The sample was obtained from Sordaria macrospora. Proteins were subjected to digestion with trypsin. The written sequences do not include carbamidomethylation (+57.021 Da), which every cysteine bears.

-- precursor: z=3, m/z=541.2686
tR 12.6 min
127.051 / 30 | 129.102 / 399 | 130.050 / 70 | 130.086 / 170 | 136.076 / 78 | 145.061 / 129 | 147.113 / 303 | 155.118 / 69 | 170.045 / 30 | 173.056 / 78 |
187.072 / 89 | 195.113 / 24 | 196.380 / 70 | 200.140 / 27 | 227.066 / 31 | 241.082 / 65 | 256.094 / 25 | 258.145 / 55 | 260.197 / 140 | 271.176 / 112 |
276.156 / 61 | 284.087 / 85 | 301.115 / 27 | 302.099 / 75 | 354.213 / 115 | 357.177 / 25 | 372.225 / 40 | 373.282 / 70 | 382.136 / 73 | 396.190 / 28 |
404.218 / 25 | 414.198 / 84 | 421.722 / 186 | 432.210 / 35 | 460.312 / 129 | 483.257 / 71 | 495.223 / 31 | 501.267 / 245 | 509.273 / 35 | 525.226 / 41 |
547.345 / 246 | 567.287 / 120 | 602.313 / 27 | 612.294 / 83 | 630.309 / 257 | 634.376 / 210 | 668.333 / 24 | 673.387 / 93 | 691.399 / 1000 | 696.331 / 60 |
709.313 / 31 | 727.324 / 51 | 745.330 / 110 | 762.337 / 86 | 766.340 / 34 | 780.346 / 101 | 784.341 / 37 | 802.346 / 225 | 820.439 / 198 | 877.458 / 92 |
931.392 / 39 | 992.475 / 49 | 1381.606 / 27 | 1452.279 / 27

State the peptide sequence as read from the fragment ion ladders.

Precursor: m/z 541.2686; charge: 3+; neutral mass: 1620.784 Da.

y series | from C-terminus | start H2O + H+ (19.018):
y1 147.113: +128.095 = K
y2 260.197: +113.084 = L/I
y3 373.282: +113.085 = L/I
y4 460.312: +87.030 = S
y5 547.345: +87.033 = S
y6 634.376: +87.031 = S
y7 691.399: +57.023 = G
y8 820.439: +129.040 = E
y9 877.458: +57.019 = G
y10 992.475: +115.017 = a gap consistent with D
Intact peptide (MH+) less the final y ion: 629.32 = a gap, not read here

b series, read from the N-terminus, beginning at a proton (1.007):
b2 200.140: +199.133 = maybe A + K; order not shown
b3 271.176: +71.036 = A
b4 372.225: +101.049 = T
b5 501.267: +129.042 = E
b6 630.309: +129.042 = E
b7 745.330: +115.021 = a gap consistent with D
b8 802.346: +57.016 = G
b9 931.392: +129.046 = E

Putting the steps together: <gap 199.133>ATEE<gap 115.021>GEGSSSLLK. This is not a full sequence. L stands for leucine or isoleucine, which have the same mass.

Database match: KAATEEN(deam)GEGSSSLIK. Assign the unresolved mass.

- KA: calculated 199.132, observed 199.133
- N(deam): calculated 115.027, observed 115.021
The peptide's calculated mass is 1620.784 Da.

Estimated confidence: 99%
Peaks accounted for: 127.05 -> internal GS-18, 129.10 -> y1-18, 130.09 -> y1-17, 145.06 -> internal GS, 147.11 -> y1, 173.06 -> internal N(deam)G, 187.07 -> internal GE, 200.14 -> b2, 260.20 -> y2, 271.18 -> b3, 284.09 -> internal EN(deam)G-18, 302.10 -> internal EN(deam)G, 354.21 -> b4-18, 372.23 -> b4, 373.28 -> y3, 460.31 -> y4, 483.26 -> b5-18, 501.27 -> b5, 547.35 -> y5, 602.31 -> a6, 612.29 -> b6-18, 630.31 -> b6, 634.38 -> y6, 673.39 -> y7-18, 691.40 -> y7, 727.32 -> b7-18, 745.33 -> b7, 784.34 -> b8-18, 802.35 -> b8, 820.44 -> y8, 877.46 -> y9, 931.39 -> b9, 992.48 -> y10